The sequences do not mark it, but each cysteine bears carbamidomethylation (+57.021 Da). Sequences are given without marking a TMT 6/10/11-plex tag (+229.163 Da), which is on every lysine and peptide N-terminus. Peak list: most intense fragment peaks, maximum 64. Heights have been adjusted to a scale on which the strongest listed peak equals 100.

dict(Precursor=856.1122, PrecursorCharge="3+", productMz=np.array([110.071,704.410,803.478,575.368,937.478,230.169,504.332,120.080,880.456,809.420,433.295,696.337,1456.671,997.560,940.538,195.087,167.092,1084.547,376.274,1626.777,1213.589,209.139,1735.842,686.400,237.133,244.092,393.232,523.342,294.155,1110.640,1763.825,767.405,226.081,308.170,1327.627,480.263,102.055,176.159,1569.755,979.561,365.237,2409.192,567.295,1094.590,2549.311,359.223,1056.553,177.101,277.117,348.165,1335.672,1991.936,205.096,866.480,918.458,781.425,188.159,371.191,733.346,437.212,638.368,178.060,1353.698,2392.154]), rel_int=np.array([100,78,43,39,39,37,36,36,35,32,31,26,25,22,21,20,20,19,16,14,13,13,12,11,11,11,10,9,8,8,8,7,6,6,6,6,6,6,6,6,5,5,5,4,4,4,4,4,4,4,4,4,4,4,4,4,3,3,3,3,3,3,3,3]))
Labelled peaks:
y1 376.27
y2 433.30
y3 504.33
y4 575.37
y5 704.41
y6 803.48
y7 940.54
y8 997.56
y9 1110.64
b1 393.23
b2 480.26
b3 567.30
b4 696.34
b5 809.42
b6 880.46
b7 937.48
b8 1084.55
b9 1213.59
b10 1327.63
b11 1456.67
b12 1569.76
b13 1626.78
b14 1763.83
b16 1991.94
y5-H2O 686.40
a1 365.24
a5 781.43
a8 1056.55
a14 1735.84
internal GH-CO 167.09
internal GF-CO 177.10
internal GH 195.09
internal GF 205.10
internal HV-CO 209.14
internal EN-H2O 226.08
internal HV 237.13
internal EN 244.09
internal FE 277.12
internal GHV 294.16
internal LGH 308.17
internal EIAG 371.19
internal ELGH 437.21
E immonium 102.06
H immonium 110.07
F immonium 120.08
tag ion 230.17
Call: YSSEIAGFENELGHVEAAGK (99%)
PTMs: only the fixed ones; Calculated monoisotopic mass: 2565.3117 Da; Explained intensity: 92%; Bond coverage: 19 of 19; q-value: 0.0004; Protein match: Uncharacterized protein (NEMVEDRAFT_v1g171940, A7SLQ1); Precursor neutral mass: 2565.315 Da

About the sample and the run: This sample is of Nematostella vectensis origin. Recorded for this sample: material: decellularized mesoglea (extracellular matrix). Proteins were digested with trypsin. Measurements were performed with Q Exactive as the instrument.